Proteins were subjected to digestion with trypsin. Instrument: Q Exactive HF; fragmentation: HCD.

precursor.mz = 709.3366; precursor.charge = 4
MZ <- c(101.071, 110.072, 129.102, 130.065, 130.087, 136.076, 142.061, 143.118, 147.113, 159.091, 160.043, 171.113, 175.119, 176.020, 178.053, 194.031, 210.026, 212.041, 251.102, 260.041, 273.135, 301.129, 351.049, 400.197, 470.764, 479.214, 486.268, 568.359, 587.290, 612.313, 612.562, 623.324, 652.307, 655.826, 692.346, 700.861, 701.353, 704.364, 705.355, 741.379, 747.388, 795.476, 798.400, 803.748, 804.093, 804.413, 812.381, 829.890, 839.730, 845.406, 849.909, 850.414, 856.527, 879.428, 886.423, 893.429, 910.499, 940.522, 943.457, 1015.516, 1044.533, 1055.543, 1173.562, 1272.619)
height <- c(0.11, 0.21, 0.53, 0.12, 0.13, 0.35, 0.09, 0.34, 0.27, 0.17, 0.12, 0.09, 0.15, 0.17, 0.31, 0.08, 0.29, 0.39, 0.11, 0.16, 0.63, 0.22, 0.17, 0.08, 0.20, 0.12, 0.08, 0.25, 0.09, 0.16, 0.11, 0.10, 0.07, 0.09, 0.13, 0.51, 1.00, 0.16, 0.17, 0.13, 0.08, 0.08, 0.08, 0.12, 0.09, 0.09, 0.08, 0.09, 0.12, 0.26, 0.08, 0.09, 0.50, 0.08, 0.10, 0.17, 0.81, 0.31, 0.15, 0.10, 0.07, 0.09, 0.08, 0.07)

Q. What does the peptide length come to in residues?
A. Its length is 24 residues.

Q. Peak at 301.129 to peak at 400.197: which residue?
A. The spacing comes out at 99.068. That corresponds to valine (V), residue mass 99.068.

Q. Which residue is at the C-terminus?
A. Lysine, i.e. K.

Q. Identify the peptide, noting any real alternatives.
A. NWVERNSYSCSVVHEGLHNHHTTK
Certainty: confident, 99%

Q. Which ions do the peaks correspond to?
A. 110.072 = Imm-H, 129.102 = y1-H2O, 130.087 = y1-NH3, 136.076 = Imm-Y, 147.113 = y1, 159.091 = Imm-W, 273.135 = a2, 301.129 = b2, 400.197 = b3, 486.268 = y4, 587.290 = y10++, 623.324 = y5, 655.826 = y11++, 705.355 = y12++, 798.400 = y14++, 812.381 = y21+++, 845.406 = y22+++, 849.909 = y15++, 850.414 = y15++ isotope, 886.423 = b7, 893.429 = y16++, 1044.533 = y9, 1173.562 = y10

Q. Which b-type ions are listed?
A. b2, b3 and b7.

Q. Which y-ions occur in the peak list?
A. y1, y4, y5, y9, y10, y11, y12, y14, y15, y16, y21 and y22.

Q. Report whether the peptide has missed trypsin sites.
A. 1, C-terminal to R5.

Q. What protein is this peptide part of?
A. Immunoglobulin heavy constant gamma 2A (Ighg2a, P01865), residues 298 to 321 (other genes whose proteins hold it: 3).